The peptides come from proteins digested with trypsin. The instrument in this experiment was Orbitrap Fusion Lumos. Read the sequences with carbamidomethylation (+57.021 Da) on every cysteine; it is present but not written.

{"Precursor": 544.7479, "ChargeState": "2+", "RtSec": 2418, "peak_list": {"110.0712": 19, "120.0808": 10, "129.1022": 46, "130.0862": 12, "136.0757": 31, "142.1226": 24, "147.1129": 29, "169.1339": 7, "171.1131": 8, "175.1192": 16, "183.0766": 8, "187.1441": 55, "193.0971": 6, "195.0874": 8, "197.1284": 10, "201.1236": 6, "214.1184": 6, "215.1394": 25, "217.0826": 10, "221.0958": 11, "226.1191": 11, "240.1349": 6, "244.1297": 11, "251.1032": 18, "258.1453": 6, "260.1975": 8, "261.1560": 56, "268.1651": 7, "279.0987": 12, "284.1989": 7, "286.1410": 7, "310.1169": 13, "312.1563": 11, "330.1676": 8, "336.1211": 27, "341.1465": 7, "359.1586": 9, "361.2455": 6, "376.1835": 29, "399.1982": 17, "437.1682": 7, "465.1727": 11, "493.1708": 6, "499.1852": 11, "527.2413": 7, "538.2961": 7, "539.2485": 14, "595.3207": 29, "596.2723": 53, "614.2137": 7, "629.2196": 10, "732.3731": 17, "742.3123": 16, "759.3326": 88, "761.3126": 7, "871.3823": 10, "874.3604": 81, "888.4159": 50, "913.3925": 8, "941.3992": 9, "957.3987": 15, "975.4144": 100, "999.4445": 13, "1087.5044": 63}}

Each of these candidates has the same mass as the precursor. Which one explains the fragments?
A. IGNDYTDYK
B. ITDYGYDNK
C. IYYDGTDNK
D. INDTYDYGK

B - ITDYGYDNK.

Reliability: 99%
Explained peaks:
mz,ion
129.10,y(1)-H2O
130.09,y(1)-NH3
136.08,imm. Y
147.11,y(1)
187.14,a(2)
197.13,b(2)-H2O
215.14,b(2)
217.08,internal TD
244.13,y(2)-NH3
251.10,internal DY-CO
261.16,y(2)
279.10,internal DY
312.16,b(3)-H2O
330.17,b(3)
336.12,internal DYG
359.16,y(3)-NH3
376.18,y(3)
437.17,internal TDYG
499.19,internal DYGY
539.25,y(4)
596.27,y(5)
742.31,y(6)-NH3
759.33,y(6)
874.36,y(7)
957.40,y(8)-H2O
975.41,y(8)